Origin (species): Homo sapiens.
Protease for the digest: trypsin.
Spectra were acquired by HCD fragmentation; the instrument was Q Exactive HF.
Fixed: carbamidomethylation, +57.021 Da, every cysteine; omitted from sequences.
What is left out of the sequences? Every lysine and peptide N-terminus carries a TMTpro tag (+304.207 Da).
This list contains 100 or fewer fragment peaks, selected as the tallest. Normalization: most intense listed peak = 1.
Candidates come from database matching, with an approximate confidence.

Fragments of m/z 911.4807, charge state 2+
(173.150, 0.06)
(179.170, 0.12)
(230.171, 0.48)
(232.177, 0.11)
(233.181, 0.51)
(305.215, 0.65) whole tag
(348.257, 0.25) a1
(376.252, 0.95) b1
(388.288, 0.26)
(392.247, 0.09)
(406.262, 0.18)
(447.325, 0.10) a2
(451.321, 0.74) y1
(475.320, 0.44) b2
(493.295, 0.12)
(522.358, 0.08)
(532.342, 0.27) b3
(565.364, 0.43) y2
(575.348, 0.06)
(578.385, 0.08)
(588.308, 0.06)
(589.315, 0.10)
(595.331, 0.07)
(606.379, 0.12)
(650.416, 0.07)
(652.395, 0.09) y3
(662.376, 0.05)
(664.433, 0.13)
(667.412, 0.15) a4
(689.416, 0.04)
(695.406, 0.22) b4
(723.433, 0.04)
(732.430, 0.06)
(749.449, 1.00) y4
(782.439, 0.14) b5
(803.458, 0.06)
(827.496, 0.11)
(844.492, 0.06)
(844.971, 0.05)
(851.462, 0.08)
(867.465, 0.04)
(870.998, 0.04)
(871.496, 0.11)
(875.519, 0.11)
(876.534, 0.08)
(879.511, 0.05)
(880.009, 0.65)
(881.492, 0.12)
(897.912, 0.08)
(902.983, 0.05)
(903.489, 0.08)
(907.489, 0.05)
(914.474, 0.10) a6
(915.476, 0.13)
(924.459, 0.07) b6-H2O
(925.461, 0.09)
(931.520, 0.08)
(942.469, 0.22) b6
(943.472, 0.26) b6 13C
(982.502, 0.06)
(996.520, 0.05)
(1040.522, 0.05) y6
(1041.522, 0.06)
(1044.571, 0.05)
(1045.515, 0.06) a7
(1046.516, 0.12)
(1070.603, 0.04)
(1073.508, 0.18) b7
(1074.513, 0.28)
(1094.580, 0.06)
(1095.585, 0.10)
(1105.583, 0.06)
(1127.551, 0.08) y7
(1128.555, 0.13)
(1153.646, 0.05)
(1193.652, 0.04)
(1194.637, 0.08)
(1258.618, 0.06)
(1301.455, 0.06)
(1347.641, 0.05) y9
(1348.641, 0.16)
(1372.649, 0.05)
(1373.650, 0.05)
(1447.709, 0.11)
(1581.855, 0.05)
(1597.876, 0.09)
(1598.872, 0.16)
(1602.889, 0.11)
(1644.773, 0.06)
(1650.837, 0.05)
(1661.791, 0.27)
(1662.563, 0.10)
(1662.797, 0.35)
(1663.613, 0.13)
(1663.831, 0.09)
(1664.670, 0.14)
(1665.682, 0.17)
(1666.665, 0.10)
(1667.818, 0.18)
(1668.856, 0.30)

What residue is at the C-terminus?
Lysine (K)

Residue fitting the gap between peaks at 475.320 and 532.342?
It works out to 57.022, which fits glycine (G) (residue mass 57.021).

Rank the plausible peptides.
AVGYSCMPSNK
How sure: 99%
Competing matches: nothing close

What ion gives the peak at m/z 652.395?
The identity of the m/z 652.395 peak is y3: the last 3 residues (SNK), charge 1+.